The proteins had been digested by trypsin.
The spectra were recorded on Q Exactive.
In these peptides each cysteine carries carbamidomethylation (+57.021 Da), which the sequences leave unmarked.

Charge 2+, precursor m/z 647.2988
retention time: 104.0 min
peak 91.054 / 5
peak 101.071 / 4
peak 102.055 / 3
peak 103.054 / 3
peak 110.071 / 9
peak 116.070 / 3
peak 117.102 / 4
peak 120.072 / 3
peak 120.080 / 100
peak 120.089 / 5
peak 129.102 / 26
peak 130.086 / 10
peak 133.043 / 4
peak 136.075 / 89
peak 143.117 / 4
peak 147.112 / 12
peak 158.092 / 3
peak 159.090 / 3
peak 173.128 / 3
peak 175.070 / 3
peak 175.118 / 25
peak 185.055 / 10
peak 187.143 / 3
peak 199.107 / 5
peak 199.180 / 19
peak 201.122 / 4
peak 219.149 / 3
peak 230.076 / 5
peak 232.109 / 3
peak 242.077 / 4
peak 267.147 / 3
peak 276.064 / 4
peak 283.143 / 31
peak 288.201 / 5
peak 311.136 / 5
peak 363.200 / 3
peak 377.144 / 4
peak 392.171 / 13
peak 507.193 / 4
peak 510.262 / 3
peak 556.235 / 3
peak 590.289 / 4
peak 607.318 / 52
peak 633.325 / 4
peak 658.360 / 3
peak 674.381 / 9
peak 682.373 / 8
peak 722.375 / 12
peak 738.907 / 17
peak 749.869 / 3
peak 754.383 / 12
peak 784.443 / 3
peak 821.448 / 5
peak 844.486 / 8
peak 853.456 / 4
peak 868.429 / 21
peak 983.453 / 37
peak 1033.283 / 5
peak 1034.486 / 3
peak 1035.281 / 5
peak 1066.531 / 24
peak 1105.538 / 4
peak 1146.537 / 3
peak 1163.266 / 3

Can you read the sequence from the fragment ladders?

For the precursor at m/z 647.2988 in charge state 2+, the neutral mass is 1292.583 Da.

For the y series, read from the C-terminus and start from water plus a proton (19.018):
y1 175.118: +156.100 = R
y3 363.200: +188.082 = a mass that would fit S + T
y4 510.262: +147.062 = F
y5 607.318: +97.056 = P
y6 754.383: +147.065 = F
y7 868.429: +114.046 = N
y8 983.453: +115.024 = D
Gap between the last y ion and the whole peptide (MH+): 310.14 = a mass that would fit F + Y

Together the steps give [310.14 Da]DNFPF[188.082 Da]R, with each open stretch written as its mass.

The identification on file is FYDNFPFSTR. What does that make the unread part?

The gap of 310.14 is FY, calculated 310.132.
The gap of 188.082 is ST, calculated 188.080.
Peptide mass: 1292.583 Da (calculated).

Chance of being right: 99%
What each peak is: [(120.080, "imm. F"), (136.075, "imm. Y"), (158.092, "y1-NH3"), (175.118, "y1"), (230.076, "DN internal"), (283.143, "a2"), (311.136, "b2"), (363.200, "y3"), (377.144, "DNF internal"), (510.262, "y4"), (590.289, "y5-NH3"), (607.318, "y5"), (754.383, "y6"), (868.429, "y7"), (983.453, "y8"), (1146.537, "y9")]